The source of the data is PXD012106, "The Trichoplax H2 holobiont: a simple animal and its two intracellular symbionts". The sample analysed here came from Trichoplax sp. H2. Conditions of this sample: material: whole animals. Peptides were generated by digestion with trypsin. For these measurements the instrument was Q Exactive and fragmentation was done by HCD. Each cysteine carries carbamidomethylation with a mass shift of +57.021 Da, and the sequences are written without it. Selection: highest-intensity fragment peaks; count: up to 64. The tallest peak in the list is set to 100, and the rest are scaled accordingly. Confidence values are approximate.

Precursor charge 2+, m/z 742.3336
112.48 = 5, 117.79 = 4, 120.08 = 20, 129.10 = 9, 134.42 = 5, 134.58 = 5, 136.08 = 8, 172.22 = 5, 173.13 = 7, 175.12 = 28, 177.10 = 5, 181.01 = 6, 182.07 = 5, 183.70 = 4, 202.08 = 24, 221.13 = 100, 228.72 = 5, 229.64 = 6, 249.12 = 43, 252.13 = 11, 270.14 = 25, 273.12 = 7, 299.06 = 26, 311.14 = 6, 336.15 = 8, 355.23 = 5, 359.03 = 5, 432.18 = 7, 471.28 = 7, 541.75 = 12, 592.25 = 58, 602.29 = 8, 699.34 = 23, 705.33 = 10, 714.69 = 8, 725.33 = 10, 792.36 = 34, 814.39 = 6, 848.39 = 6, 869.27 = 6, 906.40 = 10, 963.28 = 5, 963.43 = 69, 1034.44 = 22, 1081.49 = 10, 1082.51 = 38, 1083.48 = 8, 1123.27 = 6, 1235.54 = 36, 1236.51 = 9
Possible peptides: {"TFSNAGNSLGCAER": "99%"}
PTMs: only the fixed ones
Precursor mass error: +0.3 ppm
Share of listed intensity explained: 60%
Bonds covered: 9 of 13
Observed mass: 1482.653 Da
Interpreted peaks:
175.12: y1+
592.25: y5+
705.33: y6+
792.36: y7+
906.40: y8+
963.43: y9+
1034.44: y10+
1235.54: y12+
249.12: b2+
336.15: b3+
432.18: b4-H2O+
221.13: a2+
202.08: int(SN)
273.12: int(SNA)
120.08: immonium F